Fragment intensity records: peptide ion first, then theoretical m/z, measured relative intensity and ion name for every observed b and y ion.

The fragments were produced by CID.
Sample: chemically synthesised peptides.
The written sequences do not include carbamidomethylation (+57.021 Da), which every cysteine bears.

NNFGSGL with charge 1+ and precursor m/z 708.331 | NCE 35
<peaks>
(229.093 10%) "b2"
(276.155 3%) "y3"
(333.177 4%) "y4"
(376.162 57%) "b3"
(433.183 21%) "b4"
(480.245 100%) "y5"
(520.215 44%) "b5"
(577.237 27%) "b6"
(594.288 11%) "y6"
</peaks>

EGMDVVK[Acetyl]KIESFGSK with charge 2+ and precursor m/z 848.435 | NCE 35
<peaks>
(291.166 11%) "y3"
(318.112 5%) "b3"
(384.200 1%) "y7++"
(401.194 3%) "b7++"
(433.139 8%) "b4"
(438.235 18%) "y4"
(448.248 2%) "y8++"
(465.242 2%) "b8++"
(525.267 56%) "y5"
(532.207 15%) "b5"
(533.301 10%) "y9++"
(582.835 11%) "y10++"
(586.305 6%) "b10++"
(629.821 8%) "b11++"
(631.276 13%) "b6"
(632.369 69%) "y11++"
(654.309 53%) "y6"
(689.882 17%) "y12++"
(703.355 3%) "b12++"
(731.866 3%) "b13++"
(755.403 12%) "y13++"
(767.393 64%) "y7"
(775.382 18%) "b14++"
(783.913 43%) "y14++"
(801.381 21%) "b7"
(895.488 68%) "y8"
(929.476 7%) "b8"
(1042.560 21%) "b9"
(1065.594 100%) "y9"
(1164.662 70%) "y10"
(1171.603 32%) "b10"
(1258.635 8%) "b11"
(1263.731 21%) "y11"
(1378.758 8%) "y12"
(1405.703 7%) "b12"
(1462.725 3%) "b13"
(1549.757 23%) "b14"
</peaks>

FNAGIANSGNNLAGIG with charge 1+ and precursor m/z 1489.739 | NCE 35
<peaks>
(503.261 2%) "b5"
(715.373 3%) "y8"
(775.373 3%) "b8"
(802.405 7%) "y9"
(916.448 7%) "y10"
(946.438 7%) "b10"
(987.485 11%) "y11"
(1060.481 9%) "b11"
(1100.569 1%) "y12"
(1157.591 10%) "y13"
(1173.565 26%) "b12"
(1228.628 23%) "y14"
(1244.602 42%) "b13"
(1301.623 17%) "b14"
(1342.671 2%) "y15"
(1414.707 100%) "b15"
</peaks>

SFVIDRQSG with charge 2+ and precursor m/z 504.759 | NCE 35
<peaks>
(163.071 7%) "y2"
(235.108 61%) "b2"
(291.130 3%) "y3"
(334.176 58%) "b3"
(387.709 23%) "y7++"
(423.727 7%) "b7++"
(447.260 28%) "b4"
(461.243 3%) "y8++"
(467.243 41%) "b8++"
(562.287 61%) "b5"
(675.342 100%) "y6"
(718.388 9%) "b6"
(774.410 76%) "y7"
(846.447 22%) "b7"
</peaks>

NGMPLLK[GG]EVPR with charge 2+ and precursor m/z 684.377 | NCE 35
<peaks>
(272.172 27%) "y2"
(303.112 11%) "b3"
(371.240 13%) "y3"
(371.714 2%) "y5++"
(400.165 1%) "b4"
(428.256 2%) "y6++"
(499.260 1%) "b8++"
(500.283 14%) "y4"
(513.249 4%) "b5"
(533.324 100%) "y8++"
(548.795 17%) "b9++"
(597.321 3%) "b10++"
(598.845 10%) "y9++"
(626.333 5%) "b6"
(627.355 17%) "y10++"
(742.421 21%) "y5"
(855.505 9%) "y6"
(868.471 7%) "b7"
(968.589 4%) "y7"
(997.514 5%) "b8"
(1065.641 81%) "y8"
(1096.582 20%) "b9"
</peaks>

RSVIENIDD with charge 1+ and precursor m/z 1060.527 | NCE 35
<peaks>
(456.293 2%) "b4"
(585.336 11%) "b5"
(699.378 2%) "b6"
(812.462 3%) "b7"
(927.489 100%) "b8"
</peaks>

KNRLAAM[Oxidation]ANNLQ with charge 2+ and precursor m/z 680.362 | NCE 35
<peaks>
(243.145 3%) "b2"
(260.160 9%) "y2"
(374.203 6%) "y3"
(399.246 7%) "b3"
(401.224 1%) "b7++"
(436.742 3%) "b8++"
(488.246 7%) "y4"
(493.764 7%) "b9++"
(512.330 13%) "b4"
(550.785 40%) "b10++"
(559.283 10%) "y5"
(583.367 38%) "b5"
(607.327 100%) "b11++"
(616.314 18%) "y11++"
(654.405 46%) "b6"
(706.319 4%) "y6"
(777.356 10%) "y7"
(801.440 26%) "b7"
(848.393 4%) "y8"
(872.477 21%) "b8"
(961.477 3%) "y9"
(986.520 15%) "b9"
(1100.563 12%) "b10"
(1117.578 6%) "y10"
(1213.647 15%) "b11"
(1231.621 9%) "y11"
</peaks>

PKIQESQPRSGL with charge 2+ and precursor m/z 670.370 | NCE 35
<peaks>
(226.155 21%) "b2"
(339.239 25%) "b3"
(342.190 1%) "b6++"
(406.219 2%) "b7++"
(432.257 7%) "y4"
(437.225 1%) "y8++"
(467.298 8%) "b4"
(529.309 100%) "y5"
(532.796 12%) "b9++"
(557.796 7%) "y10++"
(576.312 17%) "b10++"
(596.340 26%) "b5"
(604.823 44%) "b11++"
(621.844 51%) "y11++"
(657.368 12%) "y6"
(683.372 6%) "b6"
(744.400 65%) "y7"
(811.431 58%) "b7"
(873.442 51%) "y8"
(908.484 4%) "b8"
(1001.501 71%) "y9"
(1064.585 2%) "b9"
(1114.585 96%) "y10"
(1242.680 2%) "y11"
</peaks>

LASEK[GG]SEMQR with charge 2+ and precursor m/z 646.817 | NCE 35
<peaks>
(272.160 2%) "b3"
(303.178 9%) "y2"
(401.203 4%) "b4"
(434.218 18%) "y3"
(446.719 18%) "y6++"
(511.240 3%) "y7++"
(554.756 100%) "y8++"
(563.261 12%) "y4"
(590.275 18%) "y9++"
(650.293 7%) "y5"
(730.373 5%) "b6"
(859.416 5%) "b7"
(892.431 17%) "y6"
(990.456 6%) "b8"
(1021.473 4%) "y7"
(1108.505 8%) "y8"
(1118.515 7%) "b9"
</peaks>

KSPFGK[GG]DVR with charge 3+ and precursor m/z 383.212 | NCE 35
<peaks>
(157.097 2%) "b3++"
(175.119 12%) "y1"
(195.111 2%) "y3++"
(216.134 9%) "b2"
(259.142 5%) "b5++"
(274.187 39%) "y2"
(313.187 3%) "b3"
(316.180 28%) "y4++"
(344.690 50%) "y5++"
(389.214 40%) "y3"
(418.225 17%) "y6++"
(437.725 18%) "b7++"
(460.255 18%) "b4"
(466.751 51%) "y7++"
(487.259 8%) "b8++"
(510.267 44%) "y8++"
(517.277 100%) "b5"
(631.352 4%) "y4"
(688.374 5%) "y5"
(835.442 1%) "y6"
</peaks>

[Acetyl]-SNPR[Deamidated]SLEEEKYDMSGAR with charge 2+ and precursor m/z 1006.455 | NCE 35
<peaks>
(303.178 2%) "y3"
(341.146 3%) "b3"
(390.210 8%) "y4"
(464.221 1%) "y8++"
(498.231 3%) "b4"
(521.250 64%) "y5"
(585.263 6%) "b5"
(636.277 24%) "y6"
(657.785 2%) "y11++"
(698.347 2%) "b6"
(714.327 2%) "y12++"
(757.843 49%) "y13++"
(799.340 46%) "y7"
(811.854 2%) "b13++"
(827.389 4%) "b7"
(855.370 1%) "b14++"
(884.912 63%) "y15++"
(927.435 36%) "y8"
(941.934 6%) "y16++"
(956.432 2%) "b8"
(1056.478 34%) "y9"
(1085.475 3%) "b9"
(1185.521 30%) "y10"
(1213.570 1%) "b10"
(1314.563 35%) "y11"
(1376.633 8%) "b11"
(1427.647 17%) "y12"
(1491.660 23%) "b12"
(1514.679 100%) "y13"
(1622.700 2%) "b13"
</peaks>

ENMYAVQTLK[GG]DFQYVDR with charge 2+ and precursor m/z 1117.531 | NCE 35
<peaks>
(375.133 3%) "b3"
(389.214 9%) "y3"
(538.197 2%) "b4"
(552.278 37%) "y4"
(592.788 3%) "y8++"
(609.234 9%) "b5"
(649.330 2%) "y9++"
(680.336 22%) "y5"
(699.854 3%) "y10++"
(708.302 12%) "b6"
(763.884 3%) "y11++"
(813.418 6%) "y12++"
(827.405 54%) "y6"
(836.361 6%) "b7"
(848.936 13%) "y13++"
(923.427 2%) "b14++"
(930.468 16%) "y14++"
(937.408 6%) "b8"
(942.432 100%) "y7"
(995.988 9%) "y15++"
(1050.492 9%) "b9"
(1053.010 2%) "y16++"
(1184.569 98%) "y8"
(1292.630 13%) "b10"
(1297.654 50%) "y9"
(1398.701 89%) "y10"
(1407.657 17%) "b11"
(1526.760 79%) "y11"
(1554.726 6%) "b12"
(1625.828 39%) "y12"
(1682.784 10%) "b13"
(1696.865 25%) "y13"
(1845.848 5%) "b14"
(1859.929 3%) "y14"
(1944.916 9%) "b15"
</peaks>

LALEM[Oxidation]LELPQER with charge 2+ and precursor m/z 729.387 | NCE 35
<peaks>
(427.255 3%) "b4"
(432.220 2%) "y3"
(516.263 2%) "y8++"
(529.273 100%) "y4"
(574.291 5%) "b5"
(580.784 3%) "y9++"
(637.326 12%) "y10++"
(642.357 37%) "y5"
(672.845 2%) "y11++"
(687.375 13%) "b6"
(771.400 22%) "y6"
(816.417 28%) "b7"
(884.484 15%) "y7"
(929.501 58%) "b8"
(1031.519 10%) "y8"
(1154.613 1%) "b10"
(1160.562 4%) "y9"
(1283.655 4%) "b11"
</peaks>